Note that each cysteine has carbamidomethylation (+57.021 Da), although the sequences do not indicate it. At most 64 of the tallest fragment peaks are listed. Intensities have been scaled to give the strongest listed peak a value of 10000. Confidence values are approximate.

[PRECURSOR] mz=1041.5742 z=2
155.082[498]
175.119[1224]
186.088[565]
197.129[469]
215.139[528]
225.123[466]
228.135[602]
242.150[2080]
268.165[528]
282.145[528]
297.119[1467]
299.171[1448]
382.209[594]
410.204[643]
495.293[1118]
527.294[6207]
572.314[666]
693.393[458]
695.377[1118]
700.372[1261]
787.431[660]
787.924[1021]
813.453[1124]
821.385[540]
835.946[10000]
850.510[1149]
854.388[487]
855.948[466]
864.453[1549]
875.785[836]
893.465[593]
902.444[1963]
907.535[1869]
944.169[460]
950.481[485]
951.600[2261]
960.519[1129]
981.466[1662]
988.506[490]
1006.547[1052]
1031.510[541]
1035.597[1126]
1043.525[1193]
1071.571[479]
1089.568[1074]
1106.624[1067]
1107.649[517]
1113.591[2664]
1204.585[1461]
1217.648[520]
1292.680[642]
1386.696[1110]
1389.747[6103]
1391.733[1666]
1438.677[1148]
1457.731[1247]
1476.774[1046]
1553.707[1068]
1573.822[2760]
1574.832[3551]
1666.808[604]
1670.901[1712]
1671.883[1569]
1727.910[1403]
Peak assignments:
y1 +R: 175.119
y5: 527.294
y8 +PLL: 850.510
y9 +G: 907.535
y10 +Q: 1035.597
y11 +A: 1106.624
y13 +GE: 1292.680
y14 +P: 1389.747
y14^2: 695.377
y15 +S: 1476.774
y16 +P: 1573.822
y16^2: 787.431
y17 +P: 1670.901
y17^2: 835.946
y18 +G: 1727.910
y18^2: 864.453
b2 +LQ: 242.150
b7: 693.393
y12-H2O: 1217.648
y18-NH3^2: 855.948
b2-NH3: 225.123
GP internal: 155.082
QG internal: 186.088
IGP internal: 268.165
PPS internal: 282.145
QIG internal: 299.171
y16 iso1: 1574.832
Match: LQIGPPSPGEAQGPLLPSPAR
Probability: 99%
Elemental formula: C93H152N26O28
Precursor mass error: +3.3 ppm
Bond coverage: 13 of 20
From protein: Nck-associated protein 5-like (NCKAP5L, Q9HCH0)
Residues: 434-454
Protein's organism: Homo sapiens
Neutral mass: 2081.134 Da
Residues the ladder does not order: L1-Q2, G9-E10, P14-L16, P17-A20

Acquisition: Source species: Homo sapiens. Recorded for this sample: strain: HEK293T; material: cells; treatment: paclitaxel (mitotic arrest); time: mitosis; medium: DMEM with 10% fetal bovine serum; extract: anti-FLAG immunoprecipitation, in-gel digest. The proteins had been digested by trypsin. Which instrument and fragmentation? Q Exactive HF and HCD.